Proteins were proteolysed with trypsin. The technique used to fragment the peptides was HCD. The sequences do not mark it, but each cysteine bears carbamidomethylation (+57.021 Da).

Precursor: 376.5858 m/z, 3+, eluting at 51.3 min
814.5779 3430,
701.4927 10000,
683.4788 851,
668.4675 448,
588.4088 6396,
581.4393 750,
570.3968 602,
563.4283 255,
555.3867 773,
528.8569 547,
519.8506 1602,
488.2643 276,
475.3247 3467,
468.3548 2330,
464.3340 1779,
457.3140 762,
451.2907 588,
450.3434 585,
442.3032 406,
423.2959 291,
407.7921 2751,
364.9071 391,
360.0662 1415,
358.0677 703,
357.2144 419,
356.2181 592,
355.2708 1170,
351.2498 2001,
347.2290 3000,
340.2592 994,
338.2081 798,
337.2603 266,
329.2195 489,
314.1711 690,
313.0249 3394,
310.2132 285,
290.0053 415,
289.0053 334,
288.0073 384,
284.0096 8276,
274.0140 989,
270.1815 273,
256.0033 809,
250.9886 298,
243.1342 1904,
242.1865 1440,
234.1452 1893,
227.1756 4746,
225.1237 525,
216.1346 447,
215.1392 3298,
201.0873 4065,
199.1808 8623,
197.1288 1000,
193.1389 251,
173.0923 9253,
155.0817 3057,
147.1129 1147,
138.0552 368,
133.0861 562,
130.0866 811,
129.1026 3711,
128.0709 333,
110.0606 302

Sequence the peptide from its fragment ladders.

Charge 3+ and m/z 376.5858 put the neutral mass of the precursor at 1126.736 Da.

y ions, from the C-terminus, starting at water plus a proton (19.018):
y1 147.1129: +128.0951 = K
y2 234.1452: +87.0323 = S
y3 347.2290: +113.0838 = L/I
y4 475.3247: +128.0957 = K
y5 588.4088: +113.0841 = L/I
y6 701.4927: +113.0839 = L/I
y7 814.5779: +113.0852 = L/I
Last y ion to MH+: 313.16 = a gap (residues unknown)

b series, read from the N-terminus, starting from a proton (1.007):
b2 201.0873: +200.0800 = a gap that could be A + E
b3 314.1711: +113.0838 = L/I

These singly charged ions give only part of the sequence: <200.0800>LLLLKLSK. Each L may be isoleucine.

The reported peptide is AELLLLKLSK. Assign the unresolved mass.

AE accounts for the 200.0800 gap (calc. 200.080).
Total: 1126.733 Da calculated, 1126.736 Da from the precursor.

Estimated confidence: 99%
Peak annotations: 147.1129 (y1) | 234.1452 (y2) | 347.2290 (y3) | 475.3247 (y4) | 588.4088 (y5) | 701.4927 (y6) | 351.2498 (y6++) | 814.5779 (y7) | 407.7921 (y7++) | 464.3340 (y8++) | 528.8569 (y9++) | 201.0873 (b2) | 314.1711 (b3) | 129.1026 (y1-H2O) | 130.0866 (y1-NH3) | 216.1346 (y2-H2O) | 329.2195 (y3-H2O) | 457.3140 (y4-H2O) | 570.3968 (y5-H2O) | 683.4788 (y6-H2O) | 519.8506 (y9-H2O++) | 173.0923 (a2) | 199.1808 (internal-LL-CO) | 215.1392 (internal-EL-CO) | 225.1237 (internal-EL-H2O) | 227.1756 (internal-LL) | 242.1865 (internal-LK) | 243.1342 (internal-EL) | 338.2081 (internal-ELL-H2O) | 340.2592 (internal-LLL) | 355.2708 (internal-LLK) | 356.2181 (internal-ELL) | 442.3032 (internal-LKLS) | 468.3548 (internal-LLLK)